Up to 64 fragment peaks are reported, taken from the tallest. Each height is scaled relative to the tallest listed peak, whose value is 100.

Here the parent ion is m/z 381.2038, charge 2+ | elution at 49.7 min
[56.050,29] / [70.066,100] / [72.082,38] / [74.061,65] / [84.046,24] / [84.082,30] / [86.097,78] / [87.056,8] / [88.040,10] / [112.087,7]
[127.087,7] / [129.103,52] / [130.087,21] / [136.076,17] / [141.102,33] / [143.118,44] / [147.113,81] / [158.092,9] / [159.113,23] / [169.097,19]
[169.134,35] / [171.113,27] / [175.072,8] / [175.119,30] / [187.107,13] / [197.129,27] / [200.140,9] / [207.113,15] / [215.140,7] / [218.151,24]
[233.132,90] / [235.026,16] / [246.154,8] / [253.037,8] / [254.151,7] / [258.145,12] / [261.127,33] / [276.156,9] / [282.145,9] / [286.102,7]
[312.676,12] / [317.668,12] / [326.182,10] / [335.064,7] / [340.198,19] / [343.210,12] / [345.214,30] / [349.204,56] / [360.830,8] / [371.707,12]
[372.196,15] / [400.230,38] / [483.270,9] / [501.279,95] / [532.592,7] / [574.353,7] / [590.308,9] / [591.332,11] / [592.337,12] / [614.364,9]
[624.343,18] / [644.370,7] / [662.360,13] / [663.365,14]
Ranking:
  M(ox)LTGPAR: near certain
Molecular formula: C31H56N10O10S; Calculated mass: 760.3902 Da; Residues the ladder does not order: none
Peak annotations: 175.119 (y1), 246.154 (y2), 343.210 (y3), 400.230 (y4), 501.279 (y5), 614.364 (y6), 261.127 (b2), 158.092 (y1-17), 326.182 (y3-17), 483.270 (y5-18), 197.129 (b2-64), 233.132 (a2), 349.204 (parent-64^2), 372.196 (parent-18^2), 70.066 (P immonium), 74.061 (T immonium), 86.097 (L/I immonium), 112.087 (R-17 immonium)

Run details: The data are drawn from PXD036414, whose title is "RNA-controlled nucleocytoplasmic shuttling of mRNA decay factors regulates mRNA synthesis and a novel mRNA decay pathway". Taxonomy: Saccharomyces cerevisiae. Experimental condition: treatment: anti-FLAG pull-down (bait Xrn1-FLAG); extract: SDS-PAGE in-gel tryptic digest. The enzyme used for digestion was trypsin. Instrument: Q Exactive; fragmentation: HCD.